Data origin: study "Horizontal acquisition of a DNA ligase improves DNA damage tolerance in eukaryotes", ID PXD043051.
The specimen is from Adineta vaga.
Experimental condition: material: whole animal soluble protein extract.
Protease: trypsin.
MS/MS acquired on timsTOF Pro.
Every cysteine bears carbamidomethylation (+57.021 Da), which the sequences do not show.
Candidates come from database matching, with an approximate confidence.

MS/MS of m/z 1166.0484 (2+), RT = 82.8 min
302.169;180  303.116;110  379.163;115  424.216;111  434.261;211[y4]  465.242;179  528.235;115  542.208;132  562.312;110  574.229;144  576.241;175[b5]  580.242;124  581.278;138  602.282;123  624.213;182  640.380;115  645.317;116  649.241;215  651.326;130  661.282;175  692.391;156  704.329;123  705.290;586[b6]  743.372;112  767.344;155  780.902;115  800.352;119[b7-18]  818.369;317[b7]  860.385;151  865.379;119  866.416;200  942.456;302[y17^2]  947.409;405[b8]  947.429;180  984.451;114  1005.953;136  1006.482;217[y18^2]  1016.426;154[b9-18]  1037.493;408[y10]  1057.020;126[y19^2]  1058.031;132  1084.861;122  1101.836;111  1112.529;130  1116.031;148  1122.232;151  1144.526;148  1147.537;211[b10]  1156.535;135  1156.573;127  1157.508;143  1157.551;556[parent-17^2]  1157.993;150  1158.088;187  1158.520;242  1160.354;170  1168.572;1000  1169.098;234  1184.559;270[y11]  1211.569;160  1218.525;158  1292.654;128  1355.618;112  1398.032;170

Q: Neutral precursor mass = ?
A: Result 2330.082 Da; calc: (m/z − 1.00728) × 2.

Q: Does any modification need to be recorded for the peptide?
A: None to report.

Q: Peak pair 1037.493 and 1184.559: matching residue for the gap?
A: Subtraction gives 147.066, which matches the residue mass of phenylalanine (F) (147.068).

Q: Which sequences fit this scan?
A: SMTQQELESLFADSGCIISSK
Confidence in the match: firm, 99%

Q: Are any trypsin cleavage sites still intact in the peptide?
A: No.